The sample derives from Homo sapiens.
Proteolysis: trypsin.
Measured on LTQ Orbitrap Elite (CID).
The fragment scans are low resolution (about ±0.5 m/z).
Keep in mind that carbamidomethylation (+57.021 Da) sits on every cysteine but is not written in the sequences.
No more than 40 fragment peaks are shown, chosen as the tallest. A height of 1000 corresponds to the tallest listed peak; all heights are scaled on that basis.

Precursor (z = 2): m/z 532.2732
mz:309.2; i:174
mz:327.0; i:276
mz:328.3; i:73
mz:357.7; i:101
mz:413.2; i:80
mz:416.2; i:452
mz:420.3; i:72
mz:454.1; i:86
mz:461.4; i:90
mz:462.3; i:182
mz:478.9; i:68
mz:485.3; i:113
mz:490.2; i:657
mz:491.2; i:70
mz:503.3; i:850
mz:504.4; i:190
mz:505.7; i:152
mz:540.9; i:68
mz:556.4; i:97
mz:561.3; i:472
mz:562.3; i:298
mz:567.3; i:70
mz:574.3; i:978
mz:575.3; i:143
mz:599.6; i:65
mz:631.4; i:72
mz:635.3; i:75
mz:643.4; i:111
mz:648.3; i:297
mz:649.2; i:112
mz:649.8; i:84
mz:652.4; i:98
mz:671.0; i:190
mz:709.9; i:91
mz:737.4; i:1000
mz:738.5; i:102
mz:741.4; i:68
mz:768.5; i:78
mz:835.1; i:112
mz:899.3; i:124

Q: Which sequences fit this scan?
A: (+27.99)-LGQYASPTAK
P(correct): 90%
Lower-ranked matches: nothing close

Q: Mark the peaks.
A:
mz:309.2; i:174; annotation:b(3)-H2O
mz:327.0; i:276; annotation:b(3)
mz:328.3; i:73; annotation:unknown
mz:357.7; i:101; annotation:unknown
mz:413.2; i:80; annotation:unknown
mz:416.2; i:452; annotation:y(4)
mz:420.3; i:72; annotation:unknown
mz:454.1; i:86; annotation:unknown
mz:461.4; i:90; annotation:unknown
mz:462.3; i:182; annotation:unknown
mz:478.9; i:68; annotation:unknown
mz:485.3; i:113; annotation:unknown
mz:490.2; i:657; annotation:b(4)
mz:491.2; i:70; annotation:b(4) isotope
mz:503.3; i:850; annotation:y(5)
mz:504.4; i:190; annotation:y(5) isotope
mz:505.7; i:152; annotation:unknown
mz:540.9; i:68; annotation:unknown
mz:556.4; i:97; annotation:unknown
mz:561.3; i:472; annotation:b(5)
mz:562.3; i:298; annotation:unknown
mz:567.3; i:70; annotation:unknown
mz:574.3; i:978; annotation:y(6)
mz:575.3; i:143; annotation:y(6) isotope
mz:599.6; i:65; annotation:unknown
mz:631.4; i:72; annotation:b(6)-NH3
mz:635.3; i:75; annotation:unknown
mz:643.4; i:111; annotation:unknown
mz:648.3; i:297; annotation:b(6)
mz:649.2; i:112; annotation:b(6) isotope
mz:649.8; i:84; annotation:unknown
mz:652.4; i:98; annotation:unknown
mz:671.0; i:190; annotation:unknown
mz:709.9; i:91; annotation:unknown
mz:737.4; i:1000; annotation:y(7)
mz:738.5; i:102; annotation:y(7) isotope
mz:741.4; i:68; annotation:unknown
mz:768.5; i:78; annotation:unknown
mz:835.1; i:112; annotation:unknown
mz:899.3; i:124; annotation:unknown

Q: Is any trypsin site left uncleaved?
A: Zero.

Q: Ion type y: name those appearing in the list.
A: y4, y5, y6 and y7.

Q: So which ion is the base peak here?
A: The identity of the m/z 737.4 peak is y(7): the last 7 residues (YASPTAK), charge 1+.

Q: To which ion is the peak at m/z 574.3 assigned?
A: The peak at m/z 574.3 is y(6): the last 6 residues (ASPTAK), charge 1+.